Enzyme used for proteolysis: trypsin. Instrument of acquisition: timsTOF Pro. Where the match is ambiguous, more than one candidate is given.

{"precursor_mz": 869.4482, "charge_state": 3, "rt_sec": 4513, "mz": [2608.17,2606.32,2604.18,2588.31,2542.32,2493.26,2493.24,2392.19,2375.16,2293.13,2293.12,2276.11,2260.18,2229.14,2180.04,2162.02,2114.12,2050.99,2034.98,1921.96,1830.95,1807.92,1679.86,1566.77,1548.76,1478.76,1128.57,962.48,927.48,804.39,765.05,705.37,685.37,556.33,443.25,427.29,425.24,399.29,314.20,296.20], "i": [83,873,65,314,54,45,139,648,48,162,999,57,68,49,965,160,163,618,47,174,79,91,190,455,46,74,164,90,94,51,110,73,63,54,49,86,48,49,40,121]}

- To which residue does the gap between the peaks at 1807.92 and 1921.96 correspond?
  With a residue mass of 114.04, asparagine (N) matches the gap of 114.04.

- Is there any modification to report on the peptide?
  Yes, the peptide carries oxidation on M18.

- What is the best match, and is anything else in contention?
  * LTVLEENQIPHGFPNIDM[+15.9949]GPQLK - very high, 99%

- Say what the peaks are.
  b(3)-H2O at 296.20; b(3) at 314.20; a(4) at 399.29; b(4) at 427.29; int TVLE at 443.25; b(5) at 556.33; b(6) at 685.37; y(20)+++ at 765.05; y(7) at 804.39; b(8) at 927.48; y(10) at 1128.57; b(13) at 1478.76; y(14)-H2O at 1548.76; y(14) at 1566.77; y(15) at 1679.86; y(16) at 1807.92; y(17) at 1921.96; y(18) at 2050.99; y(19)-H2O at 2162.02; y(19) at 2180.04; y(20)-NH3 at 2276.11; y(20) at 2293.13; y(21)-NH3 at 2375.16; y(21) at 2392.19; y(22) at 2493.24; p at 2606.32